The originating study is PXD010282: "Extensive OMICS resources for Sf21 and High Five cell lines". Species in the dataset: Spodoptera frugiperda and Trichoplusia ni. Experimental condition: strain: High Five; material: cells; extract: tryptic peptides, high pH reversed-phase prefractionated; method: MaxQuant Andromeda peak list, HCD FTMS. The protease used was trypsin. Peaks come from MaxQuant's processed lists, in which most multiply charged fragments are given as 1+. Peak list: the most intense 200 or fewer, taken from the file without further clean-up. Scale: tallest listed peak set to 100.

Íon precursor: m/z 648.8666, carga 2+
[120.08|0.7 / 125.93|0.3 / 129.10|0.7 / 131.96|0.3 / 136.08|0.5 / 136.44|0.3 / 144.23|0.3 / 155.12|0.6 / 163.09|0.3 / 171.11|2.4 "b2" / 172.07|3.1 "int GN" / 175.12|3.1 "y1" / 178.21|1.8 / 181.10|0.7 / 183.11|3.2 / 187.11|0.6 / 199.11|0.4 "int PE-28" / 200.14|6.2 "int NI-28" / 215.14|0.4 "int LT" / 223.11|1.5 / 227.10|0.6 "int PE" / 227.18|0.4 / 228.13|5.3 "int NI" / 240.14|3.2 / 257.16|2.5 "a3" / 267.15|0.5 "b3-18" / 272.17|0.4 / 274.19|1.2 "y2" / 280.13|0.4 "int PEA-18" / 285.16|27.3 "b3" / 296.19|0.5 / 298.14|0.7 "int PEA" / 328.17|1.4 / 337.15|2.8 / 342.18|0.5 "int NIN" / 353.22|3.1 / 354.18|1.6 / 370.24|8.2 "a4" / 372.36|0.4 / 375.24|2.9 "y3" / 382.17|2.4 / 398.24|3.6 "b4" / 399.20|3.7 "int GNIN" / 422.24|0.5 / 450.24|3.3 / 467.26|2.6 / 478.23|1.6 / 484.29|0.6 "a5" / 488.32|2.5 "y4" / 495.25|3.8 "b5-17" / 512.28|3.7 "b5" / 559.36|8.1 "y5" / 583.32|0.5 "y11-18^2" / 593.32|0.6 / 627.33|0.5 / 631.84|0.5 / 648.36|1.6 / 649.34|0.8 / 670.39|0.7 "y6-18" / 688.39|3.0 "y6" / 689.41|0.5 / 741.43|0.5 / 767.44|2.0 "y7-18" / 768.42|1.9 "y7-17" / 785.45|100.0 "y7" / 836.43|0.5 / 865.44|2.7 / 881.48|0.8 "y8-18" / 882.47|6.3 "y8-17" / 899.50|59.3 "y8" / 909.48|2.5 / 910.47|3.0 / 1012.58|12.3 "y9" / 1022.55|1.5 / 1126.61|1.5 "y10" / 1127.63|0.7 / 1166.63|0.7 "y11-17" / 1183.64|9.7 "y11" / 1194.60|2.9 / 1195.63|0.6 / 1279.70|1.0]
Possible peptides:
1. IGNINPEALTVR (near certain)
Formula: C56H97N17O18
Calculated mass: 1295.7197 Da
Precursor error: -0.8 ppm
Explained intensity: 84%
Bonds covered: 11 of 11
Order not shown by the fragments: none